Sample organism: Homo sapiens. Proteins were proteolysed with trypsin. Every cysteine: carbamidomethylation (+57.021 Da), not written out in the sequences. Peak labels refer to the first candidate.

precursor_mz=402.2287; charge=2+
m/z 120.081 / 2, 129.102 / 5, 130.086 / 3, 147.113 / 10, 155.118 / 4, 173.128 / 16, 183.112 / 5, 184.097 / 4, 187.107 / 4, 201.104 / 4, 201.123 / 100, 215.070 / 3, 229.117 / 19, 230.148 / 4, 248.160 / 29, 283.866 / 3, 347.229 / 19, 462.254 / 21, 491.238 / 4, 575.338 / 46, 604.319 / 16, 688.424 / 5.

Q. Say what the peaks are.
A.
y1-H2O+	129.102
y1-NH3+	130.086
y1+	147.113
a2+	201.123
b2+	229.117
y2-H2O+	230.148
y2+	248.160
y3+	347.229
y4+	462.254
y5+	575.338
y6+	688.424

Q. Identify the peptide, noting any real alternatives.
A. DLLDVTK, 0.99

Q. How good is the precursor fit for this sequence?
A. -1.0 ppm, based on a calculated m/z of 402.2291.

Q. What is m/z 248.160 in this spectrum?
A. The annotation at m/z 248.160 is y2+, which stands for the last 2 residues (TK), charge 1+.